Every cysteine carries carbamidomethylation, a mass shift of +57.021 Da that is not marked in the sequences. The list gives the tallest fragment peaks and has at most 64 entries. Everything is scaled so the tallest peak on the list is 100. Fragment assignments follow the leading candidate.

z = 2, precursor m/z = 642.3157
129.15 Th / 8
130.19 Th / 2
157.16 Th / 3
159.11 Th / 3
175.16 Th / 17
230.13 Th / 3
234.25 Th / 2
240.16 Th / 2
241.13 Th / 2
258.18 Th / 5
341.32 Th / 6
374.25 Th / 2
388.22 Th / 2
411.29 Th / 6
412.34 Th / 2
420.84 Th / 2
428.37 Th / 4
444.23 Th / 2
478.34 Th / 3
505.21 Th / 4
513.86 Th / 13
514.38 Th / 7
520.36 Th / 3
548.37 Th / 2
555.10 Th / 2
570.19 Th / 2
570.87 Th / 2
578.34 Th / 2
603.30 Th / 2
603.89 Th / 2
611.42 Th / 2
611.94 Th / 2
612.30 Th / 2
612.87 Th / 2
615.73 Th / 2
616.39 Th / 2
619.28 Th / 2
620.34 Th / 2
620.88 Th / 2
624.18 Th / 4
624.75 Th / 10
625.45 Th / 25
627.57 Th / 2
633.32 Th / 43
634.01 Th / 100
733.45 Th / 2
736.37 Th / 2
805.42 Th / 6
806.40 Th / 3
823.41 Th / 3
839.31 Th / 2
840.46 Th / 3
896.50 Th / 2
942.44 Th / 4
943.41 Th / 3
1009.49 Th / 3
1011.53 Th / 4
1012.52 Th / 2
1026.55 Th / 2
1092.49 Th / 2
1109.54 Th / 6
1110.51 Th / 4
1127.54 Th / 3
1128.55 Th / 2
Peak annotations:
* 157.16 = y1-H2O
* 159.11 = imm(W)
* 175.16 = y1
* 230.13 = a2
* 240.16 = b2-H2O
* 258.18 = b2
* 411.29 = y3-NH3
* 412.34 = y3-NH3 13C
* 428.37 = y3
* 444.23 = b3
* 513.86 = y8++
* 578.34 = y9++
* 633.32 = prec-H2O++
* 736.37 = y6-NH3
* 823.41 = y7-NH3
* 840.46 = y7
* 1009.49 = y8-NH3
* 1109.54 = b9
* 1110.51 = b9 13C
Likeliest peptide: QEWSSTHPRR - 0.98
Modified residues: none
Formula: C54H82N20O17
Error: +0.1 ppm
Backbone bonds with an ion: 5 of 9
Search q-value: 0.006
From protein: Cornulin (CRNN, Q9UBG3)
Organism: Homo sapiens
Residues the ladder does not order: S4-H7, P8-R9

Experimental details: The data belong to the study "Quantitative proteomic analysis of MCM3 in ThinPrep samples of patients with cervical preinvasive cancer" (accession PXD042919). Sample species: Homo sapiens. Experimental condition: material: cervical cytology cells (ThinPrep liquid-based sample); method: Orbitrap Fusion Lumos, DDA. The digest was prepared with trypsin. Fragments were measured at unit resolution, so match them within 0.5 m/z.